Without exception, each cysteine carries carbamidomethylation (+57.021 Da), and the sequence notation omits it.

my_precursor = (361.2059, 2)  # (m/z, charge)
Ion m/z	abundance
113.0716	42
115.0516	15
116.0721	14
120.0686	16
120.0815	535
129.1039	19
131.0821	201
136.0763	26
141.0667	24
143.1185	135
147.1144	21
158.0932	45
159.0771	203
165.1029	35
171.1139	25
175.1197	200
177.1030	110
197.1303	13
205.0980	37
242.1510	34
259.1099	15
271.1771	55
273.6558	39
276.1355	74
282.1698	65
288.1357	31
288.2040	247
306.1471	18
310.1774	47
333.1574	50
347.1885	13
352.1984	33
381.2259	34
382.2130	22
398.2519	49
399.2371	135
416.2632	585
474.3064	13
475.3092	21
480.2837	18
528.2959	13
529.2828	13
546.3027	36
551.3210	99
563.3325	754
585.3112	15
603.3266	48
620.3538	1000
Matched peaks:
imm(F): 120.0815
a(2): 131.0821
b(2)-H2O: 141.0667
y(1)-NH3: 158.0932
b(2): 159.0771
y(1): 175.1197
int(GF-CO): 177.1030
int(GF): 205.0980
int(QL): 242.1510
y(2)-NH3: 271.1771
y(4)-NH3++: 273.6558
int(FQ): 276.1355
y(4)++: 282.1698
b(3)-H2O: 288.1357
y(2): 288.2040
b(3): 306.1471
int(GFQ): 333.1574
precursor-H2O++: 352.1984
y(3)-H2O: 398.2519
y(3)-NH3: 399.2371
y(3): 416.2632
b(5)-H2O: 529.2828
y(4)-NH3: 546.3027
y(4): 563.3325
y(5)-NH3: 603.3266
y(5): 620.3538
Ranked matches:
- TGFQLR | high, 99%
Modifications: none
Chemical formula: C32H52N10O9
Mass error: +7.4 ppm
Matched intensity: 87%
From protein: Tyrosine 3-monooxygenase (TH, P07101)
Protein's organism: Homo sapiens
Order not fixed by the main ion series: none

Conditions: The sample material stems from Homo sapiens. Proteolysis was carried out with trypsin. The method of fragmentation was HCD.